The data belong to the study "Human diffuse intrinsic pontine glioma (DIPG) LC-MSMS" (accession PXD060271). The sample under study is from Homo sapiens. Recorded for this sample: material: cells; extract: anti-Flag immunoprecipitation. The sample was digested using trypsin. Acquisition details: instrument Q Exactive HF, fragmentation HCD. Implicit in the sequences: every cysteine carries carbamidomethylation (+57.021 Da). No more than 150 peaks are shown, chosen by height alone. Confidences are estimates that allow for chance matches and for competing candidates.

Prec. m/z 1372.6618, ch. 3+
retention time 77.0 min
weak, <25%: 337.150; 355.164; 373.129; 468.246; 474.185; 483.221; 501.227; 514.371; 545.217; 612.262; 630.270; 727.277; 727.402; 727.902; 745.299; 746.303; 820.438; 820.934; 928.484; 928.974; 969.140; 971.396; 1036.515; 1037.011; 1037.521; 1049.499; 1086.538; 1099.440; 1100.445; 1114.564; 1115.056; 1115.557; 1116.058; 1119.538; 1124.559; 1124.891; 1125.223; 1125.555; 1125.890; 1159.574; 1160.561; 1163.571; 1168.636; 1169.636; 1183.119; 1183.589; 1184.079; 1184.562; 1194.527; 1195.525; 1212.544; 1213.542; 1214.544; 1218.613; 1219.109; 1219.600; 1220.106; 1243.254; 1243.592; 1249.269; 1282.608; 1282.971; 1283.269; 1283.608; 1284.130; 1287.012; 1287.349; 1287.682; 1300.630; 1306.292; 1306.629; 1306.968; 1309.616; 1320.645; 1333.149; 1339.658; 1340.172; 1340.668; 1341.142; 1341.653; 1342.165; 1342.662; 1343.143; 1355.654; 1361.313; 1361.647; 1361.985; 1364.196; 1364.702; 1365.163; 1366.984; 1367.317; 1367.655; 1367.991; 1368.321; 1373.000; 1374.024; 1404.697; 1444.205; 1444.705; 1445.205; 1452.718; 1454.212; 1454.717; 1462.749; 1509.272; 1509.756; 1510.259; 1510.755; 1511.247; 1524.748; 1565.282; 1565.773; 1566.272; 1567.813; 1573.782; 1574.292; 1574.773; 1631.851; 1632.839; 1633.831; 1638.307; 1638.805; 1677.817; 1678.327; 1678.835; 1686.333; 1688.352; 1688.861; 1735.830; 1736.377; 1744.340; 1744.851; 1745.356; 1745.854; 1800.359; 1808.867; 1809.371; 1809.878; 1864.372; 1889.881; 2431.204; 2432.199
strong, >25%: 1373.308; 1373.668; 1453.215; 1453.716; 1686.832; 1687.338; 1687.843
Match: EAATQEDPEQLPELEAHGVSESEGEERPVAEEEILLR, probability 90%
Monoisotopic mass: 4114.9455 Da; Bond coverage: 16 of 36; Protein: U3 small nucleolar RNA-associated protein 14 homolog A (UTP14A, Q9BVJ6); Species: Homo sapiens; Precursor neutral mass: 4114.964 Da; Residues whose order the peaks leave open: E1-Q5, P8-E9, L14-E15, A16-H17, G18-V19, S20-E21, S22-E23, G24-E25, E26-R27, P28-E33, I34-R37
Fragment matches:
514.37,y4
1168.64,y10
727.40,y12(2+)
820.44,y14(2+)
928.48,y16(2+)
1036.52,y18(2+)
1114.56,y20(2+)
1218.61,y22(2+)
1339.66,y24(2+)
1452.72,y26(2+)
1509.27,y27(2+)
1686.33,y30(2+)
501.23,b5
630.27,b6
745.30,b7
971.40,b9
1099.44,b10
1212.54,b11
1309.62,b12
1444.21,y26-NH3(2+)
1677.82,y30-NH3(2+)
355.16,b4-H2O
483.22,b5-H2O
612.26,b6-H2O
727.28,b7-H2O
1194.53,b11-H2O
1366.98,precursor-NH3(3+)
468.25,internal PEQL
474.19,internal TQED
727.90,y12(2+) M+1
746.30,b7 M+1
820.93,y14(2+) M+1
1037.01,y18(2+) M+1
1037.52,y18(2+) M+2
1100.45,b10 M+1
1115.06,y20(2+) M+1
1115.56,y20(2+) M+2
1116.06,y20(2+) M+3
1169.64,y10 M+1
1195.53,b11-H2O M+1
1213.54,b11 M+1
1214.54,b11 M+2
1219.11,y22(2+) M+1
1219.60,y22(2+) M+2
1220.11,y22(2+) M+3
1367.32,precursor-NH3(3+) M+1
1367.66,precursor-NH3(3+) M+2
1367.99,precursor-NH3(3+) M+3
1444.71,y26-NH3(2+) M+1
1445.21,y26-NH3(2+) M+2
1678.33,y30-NH3(2+) M+1
1678.84,y30-NH3(2+) M+2